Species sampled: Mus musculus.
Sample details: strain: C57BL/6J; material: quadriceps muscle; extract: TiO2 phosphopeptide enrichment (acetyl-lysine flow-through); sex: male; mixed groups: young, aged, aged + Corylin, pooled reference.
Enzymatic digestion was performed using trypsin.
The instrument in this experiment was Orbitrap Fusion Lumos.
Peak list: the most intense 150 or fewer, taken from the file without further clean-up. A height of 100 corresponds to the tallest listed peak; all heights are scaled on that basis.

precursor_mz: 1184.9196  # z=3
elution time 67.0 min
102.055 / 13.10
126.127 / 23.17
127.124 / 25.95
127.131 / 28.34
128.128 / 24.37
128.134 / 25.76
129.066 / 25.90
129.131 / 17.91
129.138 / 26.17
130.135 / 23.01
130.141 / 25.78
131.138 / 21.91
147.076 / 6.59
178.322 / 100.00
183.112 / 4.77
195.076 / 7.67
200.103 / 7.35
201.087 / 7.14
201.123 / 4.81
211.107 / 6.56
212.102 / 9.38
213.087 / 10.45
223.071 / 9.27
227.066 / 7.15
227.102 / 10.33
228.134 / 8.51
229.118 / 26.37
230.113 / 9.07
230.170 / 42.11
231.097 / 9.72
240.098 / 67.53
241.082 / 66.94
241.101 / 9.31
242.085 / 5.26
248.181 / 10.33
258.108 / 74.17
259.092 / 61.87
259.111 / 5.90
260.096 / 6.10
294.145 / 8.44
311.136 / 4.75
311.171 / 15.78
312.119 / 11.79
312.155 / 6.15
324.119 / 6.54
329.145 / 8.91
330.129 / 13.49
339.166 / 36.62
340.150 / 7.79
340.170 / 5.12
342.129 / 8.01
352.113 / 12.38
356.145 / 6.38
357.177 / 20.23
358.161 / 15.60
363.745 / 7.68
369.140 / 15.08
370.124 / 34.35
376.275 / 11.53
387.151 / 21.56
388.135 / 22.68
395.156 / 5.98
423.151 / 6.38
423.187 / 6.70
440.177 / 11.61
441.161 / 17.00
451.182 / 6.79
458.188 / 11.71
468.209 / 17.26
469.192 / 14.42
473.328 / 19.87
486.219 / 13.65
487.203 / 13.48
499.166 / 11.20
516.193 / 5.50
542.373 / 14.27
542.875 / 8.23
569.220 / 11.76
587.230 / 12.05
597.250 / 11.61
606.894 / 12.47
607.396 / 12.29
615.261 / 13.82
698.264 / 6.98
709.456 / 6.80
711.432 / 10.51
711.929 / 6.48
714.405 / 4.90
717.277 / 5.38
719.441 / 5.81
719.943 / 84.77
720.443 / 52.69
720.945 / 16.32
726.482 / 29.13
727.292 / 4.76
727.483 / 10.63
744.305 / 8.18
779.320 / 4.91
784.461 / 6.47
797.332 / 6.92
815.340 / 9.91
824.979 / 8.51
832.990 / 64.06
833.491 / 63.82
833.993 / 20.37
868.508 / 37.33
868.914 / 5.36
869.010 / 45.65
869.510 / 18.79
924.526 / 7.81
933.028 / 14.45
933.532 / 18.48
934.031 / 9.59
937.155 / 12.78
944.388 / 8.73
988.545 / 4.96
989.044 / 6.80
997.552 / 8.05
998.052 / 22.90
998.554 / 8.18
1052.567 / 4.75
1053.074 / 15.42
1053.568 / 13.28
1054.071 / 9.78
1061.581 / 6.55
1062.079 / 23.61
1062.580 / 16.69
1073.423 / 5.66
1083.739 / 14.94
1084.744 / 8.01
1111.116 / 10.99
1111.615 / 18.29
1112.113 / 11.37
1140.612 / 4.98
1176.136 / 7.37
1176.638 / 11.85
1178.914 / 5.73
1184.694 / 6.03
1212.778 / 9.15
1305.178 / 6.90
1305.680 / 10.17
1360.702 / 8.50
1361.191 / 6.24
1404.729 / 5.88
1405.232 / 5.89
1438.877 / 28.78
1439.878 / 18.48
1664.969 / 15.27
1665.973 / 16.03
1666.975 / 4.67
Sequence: [+229.1629]-EEEEAQEEEVQEEAPEPEEK[+229.1629]PRPK[+229.1629]
Certainty: secure
Modified residues: a TMT 6/10/11-plex tag on the N-terminus, a TMT 6/10/11-plex tag on K20 and a TMT 6/10/11-plex tag on K24; Calculated mass: 3551.7724 Da; Precursor mass error: -10.0 ppm; Share of listed intensity explained: 57%; Bonds covered: 13 of 23; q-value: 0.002; Source protein: Isoform B1e16 of Troponin T, fast skeletal muscle (Tnnt3, Q9QZ47-7); Species: Mus musculus; Observed mass: 3551.737 Da
Peak labels: 376.275 -> y1; 473.328 -> y2; 726.482 -> y4; 363.745 -> y4^2; 1083.739 -> y5; 542.373 -> y5^2; 1212.778 -> y6; 606.894 -> y6^2; 1438.877 -> y8; 719.943 -> y8^2; 784.461 -> y9^2; 1664.969 -> y10; 832.990 -> y10^2; 868.508 -> y11^2; 933.028 -> y12^2; 997.552 -> y13^2; 1061.581 -> y14^2; 1111.116 -> y15^2; 709.456 -> y4-NH3; 711.432 -> y8-NH3^2; 988.545 -> y13-H2O^2; 989.044 -> y13-NH3^2; 1052.567 -> y14-H2O^2; 1053.074 -> y14-NH3^2; 311.136 -> EAQ-H2O internal; 312.119 -> EEA-H2O internal; 329.145 -> EAQ internal; 330.129 -> EEA internal; 339.166 -> EVQ-H2O internal; 340.150 -> EEV-H2O internal; 356.145 -> EPE internal; 357.177 -> EVQ internal; 358.161 -> EEV internal; 369.140 -> QEE-H2O internal; 370.124 -> EEE-H2O internal; 387.151 -> QEE internal; 388.135 -> EEE internal; 458.188 -> EEAQ internal; 486.219 -> EEVQ internal; 487.203 -> EEEV internal; 516.193 -> QEEE internal; 102.055 -> immonium E; 230.170 -> intact tag; 126.127 -> tag reporter; 127.124 -> tag reporter; 127.131 -> tag reporter; 128.128 -> tag reporter; 128.134 -> tag reporter; 129.131 -> tag reporter; 129.138 -> tag reporter; 130.135 -> tag reporter; 130.141 -> tag reporter; 131.138 -> tag reporter; 340.170 -> EVQ-H2O internal iso1; 542.875 -> y5^2 iso1; 607.396 -> y6^2 iso1; 711.929 -> y8-NH3^2 iso1; 720.443 -> y8^2 iso1; 720.945 -> y8^2 iso2; 727.483 -> y4 iso1; 833.491 -> y10^2 iso1; 833.993 -> y10^2 iso2; 869.010 -> y11^2 iso1; 869.510 -> y11^2 iso2; 933.532 -> y12^2 iso1; 934.031 -> y12^2 iso2; 1053.568 -> y14-NH3^2 iso1; 1054.071 -> y14-NH3^2 iso2; 1084.744 -> y5 iso1; 1111.615 -> y15^2 iso1; 1112.113 -> y15^2 iso2; 1439.878 -> y8 iso1; 1665.973 -> y10 iso1; 1666.975 -> y10 iso2